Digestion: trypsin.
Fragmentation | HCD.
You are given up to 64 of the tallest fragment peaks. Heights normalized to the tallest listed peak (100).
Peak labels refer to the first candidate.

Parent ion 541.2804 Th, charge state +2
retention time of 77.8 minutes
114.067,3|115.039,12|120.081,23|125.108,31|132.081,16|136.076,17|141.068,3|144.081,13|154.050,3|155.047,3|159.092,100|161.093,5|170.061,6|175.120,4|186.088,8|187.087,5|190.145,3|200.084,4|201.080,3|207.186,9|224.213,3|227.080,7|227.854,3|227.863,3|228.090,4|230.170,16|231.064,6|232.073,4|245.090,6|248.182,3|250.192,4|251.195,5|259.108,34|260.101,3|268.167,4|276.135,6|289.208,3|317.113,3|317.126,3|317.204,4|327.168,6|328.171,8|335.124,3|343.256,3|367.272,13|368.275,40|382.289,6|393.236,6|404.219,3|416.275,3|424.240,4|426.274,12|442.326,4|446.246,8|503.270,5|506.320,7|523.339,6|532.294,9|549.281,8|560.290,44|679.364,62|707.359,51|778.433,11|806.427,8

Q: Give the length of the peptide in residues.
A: 8 residues long.

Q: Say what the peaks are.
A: {"276.135": "y2+", "317.204": "b1+", "446.246": "b2+", "503.270": "b3+", "560.290": "b4+", "707.359": "b5+", "806.427": "b6+", "289.208": "a1+", "532.294": "a4+", "679.364": "a5+", "778.433": "a6+", "120.081": "imm. F", "159.092": "imm. W", "230.170": "intact tag"}

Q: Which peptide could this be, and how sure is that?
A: {"[+229.1629]-SEGGFVWA": "firm"}

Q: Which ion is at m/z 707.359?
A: m/z 707.359 is labelled b5+, which refers to the first 5 residues (SEGGF), charge 1+.

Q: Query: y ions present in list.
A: y2.